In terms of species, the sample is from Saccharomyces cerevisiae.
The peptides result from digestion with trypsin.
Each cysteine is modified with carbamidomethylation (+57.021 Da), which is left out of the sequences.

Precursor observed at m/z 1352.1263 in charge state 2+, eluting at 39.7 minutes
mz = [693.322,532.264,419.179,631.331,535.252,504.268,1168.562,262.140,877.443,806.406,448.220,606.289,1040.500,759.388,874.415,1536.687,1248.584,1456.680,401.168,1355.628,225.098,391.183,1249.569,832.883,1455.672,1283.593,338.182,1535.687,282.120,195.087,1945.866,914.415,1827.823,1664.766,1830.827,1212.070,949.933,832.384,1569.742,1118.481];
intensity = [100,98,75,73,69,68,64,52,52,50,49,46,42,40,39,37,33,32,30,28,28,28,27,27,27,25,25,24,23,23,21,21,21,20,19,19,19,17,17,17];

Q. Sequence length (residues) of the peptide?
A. Residues: 25.

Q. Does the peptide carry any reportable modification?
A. No, nothing to report.

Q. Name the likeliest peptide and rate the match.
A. {"GHSHIVQDCTLTADGAYALSASWDK": 0.99}

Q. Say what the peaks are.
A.
262.140 → y2 +DK
448.220 → y3 +W
535.252 → y4 +S
606.289 → y5 +A
693.322 → y6 +S
806.406 → y7 +L
877.443 → y8 +A
1040.500 → y9 +Y
1168.562 → y11 +GA
1283.593 → y12 +D
1455.672 → y14 +TA
195.087 → b2 +GH
282.120 → b3 +S
419.179 → b4 +H
532.264 → b5 +I
631.331 → b6 +V
759.388 → b7 +Q
874.415 → b8 +D
1248.584 → b11 +CTL
1535.687 → b14 +TAD
832.384 → b16^2 +GA
401.168 → b4-18
1118.481 → b10-17
391.183 → a4
504.268 → a5
225.098 → internal HS
338.182 → internal SHI
832.883 → b16^2 iso1
1456.680 → y14 iso1
1536.687 → b14 iso1

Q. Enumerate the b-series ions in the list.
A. b2, b3, b4, b5, b6, b7, b8, b11, b14 and b16.

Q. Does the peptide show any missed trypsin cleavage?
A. Zero.

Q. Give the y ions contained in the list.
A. y2, y3, y4, y5, y6, y7, y8, y9, y11, y12 and y14.